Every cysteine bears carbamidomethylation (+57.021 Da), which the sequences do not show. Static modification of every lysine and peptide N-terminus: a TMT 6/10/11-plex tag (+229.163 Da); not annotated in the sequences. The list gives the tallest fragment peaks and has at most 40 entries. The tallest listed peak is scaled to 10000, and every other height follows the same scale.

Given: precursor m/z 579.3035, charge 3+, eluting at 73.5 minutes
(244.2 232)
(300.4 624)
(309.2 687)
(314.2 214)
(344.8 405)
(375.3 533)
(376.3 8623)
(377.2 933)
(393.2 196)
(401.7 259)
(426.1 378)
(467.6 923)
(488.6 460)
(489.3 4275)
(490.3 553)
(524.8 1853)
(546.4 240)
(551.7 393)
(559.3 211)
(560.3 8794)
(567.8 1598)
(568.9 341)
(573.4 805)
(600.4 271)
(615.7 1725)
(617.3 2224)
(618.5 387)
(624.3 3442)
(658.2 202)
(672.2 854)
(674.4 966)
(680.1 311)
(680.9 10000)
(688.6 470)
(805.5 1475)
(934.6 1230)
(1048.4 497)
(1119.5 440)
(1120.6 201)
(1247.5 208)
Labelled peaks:
376.3 y1 +K
489.3 y2 +I
617.3 y3 +Q
309.2 y3^2
688.6 y4 +A
344.8 y4^2
401.7 y5^2 +N
674.4 b4
805.5 b5 +M
934.6 b6 +E
467.6 b6^2
1048.4 b7 +N
524.8 b7^2
1119.5 b8 +A
560.3 b8^2
1247.5 b9 +Q
624.3 b9^2
680.9 b10^2 +I
600.4 y3-NH3
615.7 b9-H2O^2 or b9-NH3^2
672.2 b10-H2O^2 or b10-NH3^2
573.4 parent-H2O^3
377.2 y1 isotope
490.3 y2 isotope
618.5 y3 isotope
1120.6 b8 isotope
Putative IDs:
1. ADEEMENAQIK	near certain
Modified residues: only the fixed ones | Formula: C67[13C]8H124N16[15N]2O26S | Precursor error: +1.3 ppm | Bond coverage: 7 of 10 | Protein: Actin-related protein 2 (PAPYR_10373, A0ABQ8U604) | Protein positions: 57-67 | Precursor neutral mass: 1734.889 Da | Order taken from the database: A1-E4

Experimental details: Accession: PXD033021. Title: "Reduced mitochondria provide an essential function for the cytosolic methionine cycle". Species of origin: Paratrimastix pyriformis. Proteins were digested with trypsin. Spectra were recorded on Orbitrap Fusion using CID fragmentation. The fragment scans are low resolution (about ±0.5 m/z).